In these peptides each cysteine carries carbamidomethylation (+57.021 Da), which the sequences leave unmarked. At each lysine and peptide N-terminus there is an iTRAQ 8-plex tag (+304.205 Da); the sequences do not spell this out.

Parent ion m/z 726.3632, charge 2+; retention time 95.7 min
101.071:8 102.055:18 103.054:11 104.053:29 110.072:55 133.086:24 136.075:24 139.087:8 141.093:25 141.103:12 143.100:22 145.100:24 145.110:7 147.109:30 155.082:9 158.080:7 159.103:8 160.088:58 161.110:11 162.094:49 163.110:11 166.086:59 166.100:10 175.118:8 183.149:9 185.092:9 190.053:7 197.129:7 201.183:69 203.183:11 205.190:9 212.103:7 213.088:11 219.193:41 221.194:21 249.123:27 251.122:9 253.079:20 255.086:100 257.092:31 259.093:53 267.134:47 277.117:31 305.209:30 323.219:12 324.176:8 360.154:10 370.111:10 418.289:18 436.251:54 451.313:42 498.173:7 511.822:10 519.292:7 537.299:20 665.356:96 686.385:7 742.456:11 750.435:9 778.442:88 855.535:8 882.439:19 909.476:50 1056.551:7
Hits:
1. MTQIMFETF: 0.99
Theoretical neutral mass: 1450.7143 Da; Explained intensity: 34%; Neutral mass: 1450.712 Da; Termini: one end was not made by the enzyme
Peak annotations: {"166.086": "y1+", "267.134": "y2+", "436.251": "b1+", "537.299": "b2+", "665.356": "b3+", "778.442": "b4+", "909.476": "b5+", "1056.551": "b6+", "249.123": "y2-H2O+", "519.292": "b2-H2O+", "101.071": "immonium Q", "102.055": "immonium E", "104.053": "immonium M", "305.209": "tag ion"}

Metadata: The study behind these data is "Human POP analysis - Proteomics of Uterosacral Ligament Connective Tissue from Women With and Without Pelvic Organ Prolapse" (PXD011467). The sample under study is from Homo sapiens. The study looks for proteins that differ in uterosacral ligament connective tissue between women with pelvic organ prolapse and control women. Tissue from four prolapse patients and four controls was labelled with iTRAQ, and the labelled samples were pooled and analysed together; candidates were checked by western blot. Sample details: material: uterosacral ligament connective tissue. The sample was digested using trypsin. Instrument = Q Exactive.